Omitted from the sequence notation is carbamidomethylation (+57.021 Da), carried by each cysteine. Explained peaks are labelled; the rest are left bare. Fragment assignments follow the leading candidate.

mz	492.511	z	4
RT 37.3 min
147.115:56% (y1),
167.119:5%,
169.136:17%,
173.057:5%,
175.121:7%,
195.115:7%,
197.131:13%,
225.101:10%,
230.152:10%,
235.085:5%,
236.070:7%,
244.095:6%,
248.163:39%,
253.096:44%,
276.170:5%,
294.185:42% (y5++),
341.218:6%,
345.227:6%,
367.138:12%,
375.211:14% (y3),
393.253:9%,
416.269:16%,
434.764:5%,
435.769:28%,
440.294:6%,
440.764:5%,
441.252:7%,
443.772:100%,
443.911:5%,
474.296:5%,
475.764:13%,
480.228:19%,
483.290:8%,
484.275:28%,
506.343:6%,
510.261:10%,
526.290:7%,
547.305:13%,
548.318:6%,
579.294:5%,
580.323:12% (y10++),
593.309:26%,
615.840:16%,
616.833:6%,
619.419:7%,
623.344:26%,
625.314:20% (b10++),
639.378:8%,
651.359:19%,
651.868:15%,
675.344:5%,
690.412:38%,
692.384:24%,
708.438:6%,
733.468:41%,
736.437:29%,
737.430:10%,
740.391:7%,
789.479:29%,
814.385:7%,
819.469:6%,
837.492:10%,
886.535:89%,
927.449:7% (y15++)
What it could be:
#1 LYEQHHVVQDMLVPMK | probable, 90%
Calculated mass: 1965.9805 Da; Bonds covered: 6 of 15; Protein: Delta(24)-sterol reductase (DHCR24, Q15392)
Likely co-fragmented peptide: GDAAVRDELMAAVR/3 at m/z 491.93, with b2 173.057, y1 175.121, b3 244.095, y3 345.227, y4 416.269, y5 547.305

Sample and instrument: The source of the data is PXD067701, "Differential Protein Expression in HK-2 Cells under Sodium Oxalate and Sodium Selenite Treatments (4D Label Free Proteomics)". Species: Homo sapiens. Sample details: strain: HK-2; material: cells; treatment: sodium oxalate. For digestion, trypsin was used. Spectra from Q Exactive, fragmentation method HCD.